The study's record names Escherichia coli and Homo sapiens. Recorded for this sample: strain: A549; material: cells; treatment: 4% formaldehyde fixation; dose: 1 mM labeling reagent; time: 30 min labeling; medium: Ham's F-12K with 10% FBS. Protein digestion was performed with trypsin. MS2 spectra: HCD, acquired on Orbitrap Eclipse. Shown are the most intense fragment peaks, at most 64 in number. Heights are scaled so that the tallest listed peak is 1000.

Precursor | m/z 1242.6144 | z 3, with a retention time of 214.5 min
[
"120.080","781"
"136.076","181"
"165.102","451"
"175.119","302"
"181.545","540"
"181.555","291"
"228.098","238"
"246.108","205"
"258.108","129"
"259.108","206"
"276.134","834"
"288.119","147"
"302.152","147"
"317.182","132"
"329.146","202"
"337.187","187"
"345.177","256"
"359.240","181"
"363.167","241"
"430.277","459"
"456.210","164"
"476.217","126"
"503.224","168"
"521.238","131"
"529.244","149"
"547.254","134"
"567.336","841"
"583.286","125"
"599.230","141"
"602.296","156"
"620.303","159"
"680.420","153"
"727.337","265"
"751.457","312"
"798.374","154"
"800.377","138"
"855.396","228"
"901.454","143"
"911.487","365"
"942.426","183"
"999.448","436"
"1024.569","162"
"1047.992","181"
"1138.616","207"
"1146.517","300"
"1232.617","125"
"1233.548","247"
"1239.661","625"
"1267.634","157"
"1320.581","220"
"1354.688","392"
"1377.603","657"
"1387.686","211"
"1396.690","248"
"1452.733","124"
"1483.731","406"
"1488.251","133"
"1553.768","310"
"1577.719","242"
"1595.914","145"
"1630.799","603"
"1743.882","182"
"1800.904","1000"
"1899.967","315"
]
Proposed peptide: FQSSAVMALQEASEAYLVGLFEDTNLC(cam)AIHAK(prop)R, 90%
Modified residues: carbamidomethylation on C27 and propionylation on K32; Chemical formula: C164H257N43O52S2; Error: -0.4 ppm; Matched intensity: 65%; Bonds covered: 23 of 32; Source protein: Histone H3.2 (H3C15, Q71DI3); Position in protein: 85-117; Precursor neutral mass: 3724.821 Da; Stretches of unproven order: F1-Q2, S4-A5, L9-E11, A12-L17
Assignments: 175.119 is y1; 359.240 is y2; 430.277 is y3; 567.336 is y4; 680.420 is y5; 751.457 is y6; 911.487 is y7; 1024.569 is y8; 1138.616 is y9; 1239.661 is y10; 1354.688 is y11; 1483.731 is y12; 1630.799 is y13; 1743.882 is y14; 1800.904 is y15; 1899.967 is y16; 1267.634 is y22(2+); 1452.733 is y25(2+); 1488.251 is y26(2+); 1553.768 is y27(2+); 276.134 is b2; 363.167 is b3; 521.238 is b5; 620.303 is b6; 1387.686 is y24-NH3(2+); 259.108 is b2-NH3; 503.224 is b5-H2O; 602.296 is b6-H2O; 228.098 is internal-SSA-H2O; 246.108 is internal-SSA; 258.108 is internal-QE; 288.119 is internal-EAS; 302.152 is internal-AVM; 329.146 is internal-QEA; 345.177 is internal-SSAV; 120.080 is immonium F; 136.076 is immonium Y